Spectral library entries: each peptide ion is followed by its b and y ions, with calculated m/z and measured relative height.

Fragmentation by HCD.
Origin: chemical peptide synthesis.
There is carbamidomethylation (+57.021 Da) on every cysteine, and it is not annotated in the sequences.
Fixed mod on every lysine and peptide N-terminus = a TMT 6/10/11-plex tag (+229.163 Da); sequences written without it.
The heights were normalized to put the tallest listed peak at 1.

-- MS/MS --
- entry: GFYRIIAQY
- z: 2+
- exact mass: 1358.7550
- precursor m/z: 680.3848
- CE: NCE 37
Product m/z	intensity	annotation
182.081	0.229	y1
287.192	0.229	b1
310.140	0.143	y2
377.216	1.000	b4++
381.177	0.086	y3
433.758	0.286	b5++
434.260	0.628	b2
490.300	0.428	b6++
525.819	0.514	b7++
589.848	0.800	b8++
597.323	0.571	b3
753.424	0.171	b4
763.446	0.143	y6
866.509	0.143	b5
926.509	0.171	y7
979.593	0.143	b6
1050.630	0.229	b7
1073.578	0.229	y8

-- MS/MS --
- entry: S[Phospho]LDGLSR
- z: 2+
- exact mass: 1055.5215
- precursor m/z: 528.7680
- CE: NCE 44
Product m/z	intensity	annotation
175.119	0.510	y1
262.151	0.080	y2
375.235	0.020	y3
397.169	0.110	b1
432.257	1.000	y4
510.253	0.010	b2
547.283	0.110	y5
625.280	0.040	b3
660.367	0.060	y6
682.301	0.070	b4

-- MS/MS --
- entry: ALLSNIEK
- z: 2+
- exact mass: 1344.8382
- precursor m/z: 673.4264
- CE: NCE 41
Product m/z	intensity	annotation
301.207	1.000	b1
376.276	0.580	y1
414.291	0.950	b2
505.318	0.460	y2
527.375	0.460	b3
614.407	0.280	b4
618.402	0.220	y3
728.450	0.550	b5
732.445	0.160	y4
819.477	0.430	y5
841.534	0.180	b6
932.561	0.250	y6
970.577	0.140	b7
1045.646	0.180	y7

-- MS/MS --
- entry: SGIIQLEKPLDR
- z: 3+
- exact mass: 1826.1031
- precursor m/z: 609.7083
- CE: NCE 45
Product m/z	intensity	annotation
175.119	1.000	y1
290.146	0.060	y2
317.202	0.020	b1
403.230	0.020	y3
429.274	0.090	y5++
487.308	0.590	b3
500.283	0.290	y4
550.337	0.020	y7++
600.392	0.330	b4
614.367	0.020	y8++
664.421	0.040	b8++
728.450	0.270	b5
841.534	0.080	b6
857.541	0.050	y5
970.577	0.060	b7
986.583	0.050	y6
1099.667	0.040	y7

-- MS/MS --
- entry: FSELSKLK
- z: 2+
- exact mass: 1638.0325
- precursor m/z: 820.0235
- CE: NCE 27
Product m/z	intensity	annotation
376.276	1.000	y1
377.239	0.640	b1
464.271	0.200	b2
467.328	0.240	y4++
489.360	0.450	y2
523.871	0.520	y5++
575.847	0.200	b6++
593.313	0.610	b3
631.908	0.360	y7++
632.389	0.580	b7++
706.397	0.400	b4
793.429	0.210	b5
846.618	0.180	y3
933.650	0.380	y4
1046.734	0.420	y5
1150.687	0.220	b6
1263.771	0.410	b7

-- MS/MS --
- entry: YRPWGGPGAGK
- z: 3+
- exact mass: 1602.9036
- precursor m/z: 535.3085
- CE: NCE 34
Product m/z	intensity	annotation
275.171	0.192	b2++
323.697	0.030	b3++
329.708	1.000	y5++
358.219	0.141	y6++
376.276	0.192	y1
386.729	0.020	y7++
393.234	0.091	b1
416.737	0.061	b4++
433.297	0.869	y2
445.248	0.151	b5++
473.758	0.273	b6++
479.769	0.030	y8++
504.334	0.364	y3
522.285	0.101	b7++
528.295	0.141	y9++
549.335	0.131	b2
550.796	0.151	b8++
561.356	0.697	y4
586.314	0.131	b9++
606.346	0.081	y10++
614.825	0.081	b10++
658.409	0.344	y5
772.451	0.192	y7
832.467	0.030	b4
889.488	0.051	b5
946.510	0.071	b6
1055.583	0.071	y9
1100.584	0.030	b8